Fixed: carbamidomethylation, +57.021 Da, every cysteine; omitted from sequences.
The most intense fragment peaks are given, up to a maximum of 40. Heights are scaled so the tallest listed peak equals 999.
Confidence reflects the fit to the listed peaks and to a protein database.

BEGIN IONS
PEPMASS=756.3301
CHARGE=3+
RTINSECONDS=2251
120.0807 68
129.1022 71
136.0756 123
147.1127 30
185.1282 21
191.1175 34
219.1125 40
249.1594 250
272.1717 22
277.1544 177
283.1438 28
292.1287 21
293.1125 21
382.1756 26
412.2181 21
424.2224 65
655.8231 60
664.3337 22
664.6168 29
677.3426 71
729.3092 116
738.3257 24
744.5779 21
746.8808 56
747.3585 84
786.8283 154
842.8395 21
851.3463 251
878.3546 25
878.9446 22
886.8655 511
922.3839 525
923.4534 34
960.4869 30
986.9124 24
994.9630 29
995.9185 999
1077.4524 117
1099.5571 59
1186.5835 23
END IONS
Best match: IYFAAEDTNFCIRNCCGR
Probability correct: 90%
Other candidates: none
Modified residues: only the fixed ones
Elemental formula: C95H143N29O30S3
Precursor mass error: -1.5 ppm
Observed mass: 2265.968 Da
Residues whose order the peaks leave open: T8-R18
Identified fragments: 995.9185 y(16)(2+), 922.3839 y(15)(2+), 886.8655 y(14)(2+), 851.3463 y(13)(2+), 249.1594 a(2), 277.1544 b(2), 786.8283 y(12)(2+), 136.0756 immonium Y, 1077.4524 y(17)(2+), 729.3092 y(11)(2+), 120.0807 immonium F, 424.2224 b(3), 219.1125 int(FA), 191.1175 int(FA-28), 382.1756 int(YFA), 878.3546 y(14)-17(2+), 986.9124 y(16)-18(2+), 842.8395 y(13)-17(2+)

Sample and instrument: Conditions of this sample: run type: standard. Fragmentation mode: HCD. The peptides are synthetic standards.